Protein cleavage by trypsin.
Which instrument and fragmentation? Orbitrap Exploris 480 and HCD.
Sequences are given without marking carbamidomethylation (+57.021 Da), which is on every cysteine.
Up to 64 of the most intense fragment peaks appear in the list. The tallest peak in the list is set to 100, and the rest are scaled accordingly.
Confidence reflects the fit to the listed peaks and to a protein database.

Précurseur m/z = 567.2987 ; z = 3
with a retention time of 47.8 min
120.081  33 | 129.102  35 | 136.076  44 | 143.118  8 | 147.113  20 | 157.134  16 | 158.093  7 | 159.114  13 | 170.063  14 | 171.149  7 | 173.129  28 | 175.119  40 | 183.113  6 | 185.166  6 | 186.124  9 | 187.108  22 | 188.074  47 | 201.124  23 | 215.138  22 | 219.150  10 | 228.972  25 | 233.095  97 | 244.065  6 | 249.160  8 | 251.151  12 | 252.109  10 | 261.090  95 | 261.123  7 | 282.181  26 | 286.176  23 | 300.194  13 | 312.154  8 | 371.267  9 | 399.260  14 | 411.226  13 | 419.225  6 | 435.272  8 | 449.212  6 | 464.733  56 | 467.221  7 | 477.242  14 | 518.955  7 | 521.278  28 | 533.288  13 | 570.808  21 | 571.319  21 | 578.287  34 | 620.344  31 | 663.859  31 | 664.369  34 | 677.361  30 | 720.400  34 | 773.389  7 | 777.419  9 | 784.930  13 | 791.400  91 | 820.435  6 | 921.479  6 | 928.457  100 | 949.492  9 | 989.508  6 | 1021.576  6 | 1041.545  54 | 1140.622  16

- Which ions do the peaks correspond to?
  928.457: y8
233.095: a2
261.090: b2
791.400: y7
464.733: y8++
1041.545: y9
175.119: y1
578.287: y5
720.400: y13++
620.344: y11++
663.859: y12++
677.361: y6
173.129: internal IS-CO
521.278: y9++
282.181: internal ISV-H2O
286.176: internal SVV
201.124: internal IS
187.108: internal SV
570.808: y10++
1140.622: y10
477.242: y4
399.260: internal ISVV
159.114: internal SV-CO
784.930: y14++
300.194: internal ISV
251.151: internal LH
252.109: internal HN
158.093: y1-NH3
773.389: y7-H2O
183.113: internal IS-H2O

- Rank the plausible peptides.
  MEISVVLHNVTSSQR
Confidence in the match: almost certain
Close rivals: none close

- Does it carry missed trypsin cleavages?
  Count: 0.

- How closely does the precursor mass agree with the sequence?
  Taking 567.2980 as the calculated m/z, the error equals +1.2 ppm.

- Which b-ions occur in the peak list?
  b2.